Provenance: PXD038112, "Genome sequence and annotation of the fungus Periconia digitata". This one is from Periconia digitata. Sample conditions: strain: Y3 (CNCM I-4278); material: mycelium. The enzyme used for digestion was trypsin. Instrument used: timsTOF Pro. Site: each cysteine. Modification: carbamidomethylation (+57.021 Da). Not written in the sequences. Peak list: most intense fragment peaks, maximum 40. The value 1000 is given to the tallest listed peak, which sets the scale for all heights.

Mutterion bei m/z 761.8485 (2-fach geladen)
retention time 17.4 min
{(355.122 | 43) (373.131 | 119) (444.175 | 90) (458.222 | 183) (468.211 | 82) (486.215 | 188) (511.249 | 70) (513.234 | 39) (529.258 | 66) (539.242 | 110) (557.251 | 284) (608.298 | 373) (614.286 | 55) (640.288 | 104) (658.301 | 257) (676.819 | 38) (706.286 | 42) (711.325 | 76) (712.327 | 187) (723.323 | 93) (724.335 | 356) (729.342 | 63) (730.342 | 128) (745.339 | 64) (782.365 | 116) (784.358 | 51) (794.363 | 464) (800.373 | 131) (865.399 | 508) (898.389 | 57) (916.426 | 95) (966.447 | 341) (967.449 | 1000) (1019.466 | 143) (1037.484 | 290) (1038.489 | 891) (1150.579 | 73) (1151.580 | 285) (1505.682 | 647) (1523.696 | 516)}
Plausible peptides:
#1 GDAELATAADPNYSK	firm
Mods: none
Chemical formula: C64H99N17O26
Calculated mass: 1521.6947 Da
Error: -8.1 ppm
Share of listed intensity explained: 52%
Backbone bonds with an ion: 8 of 14
Protein match: STI1 domain-containing protein (PDIGIT_LOCUS1198, A0A9W4XDS8)
Residues the ladder does not order: G1-E4, N12-K15
Annotation:
{(355.122 | 43) [b4-H2O] (373.131 | 119) [b4] (444.175 | 90) [unassigned] (458.222 | 183) [a5] (468.211 | 82) [b5-H2O] (486.215 | 188) [b5] (511.249 | 70) [y4] (513.234 | 39) [unassigned] (529.258 | 66) [a6] (539.242 | 110) [b6-H2O] (557.251 | 284) [b6] (608.298 | 373) [y5] (614.286 | 55) [unassigned] (640.288 | 104) [b7-H2O] (658.301 | 257) [b7] (676.819 | 38) [unassigned] (706.286 | 42) [unassigned] (711.325 | 76) [b8-H2O] (712.327 | 187) [unassigned] (723.323 | 93) [y6] (724.335 | 356) [y14-H2O²⁺] (729.342 | 63) [b8] (730.342 | 128) [unassigned] (745.339 | 64) [unassigned] (782.365 | 116) [b9-H2O] (784.358 | 51) [unassigned] (794.363 | 464) [y7] (800.373 | 131) [b9] (865.399 | 508) [y8] (898.389 | 57) [unassigned] (916.426 | 95) [unassigned] (966.447 | 341) [y9] (967.449 | 1000) [unassigned] (1019.466 | 143) [y10-H2O] (1037.484 | 290) [y10] (1038.489 | 891) [unassigned] (1150.579 | 73) [y11] (1151.580 | 285) [unassigned] (1505.682 | 647) [unassigned] (1523.696 | 516) [unassigned]}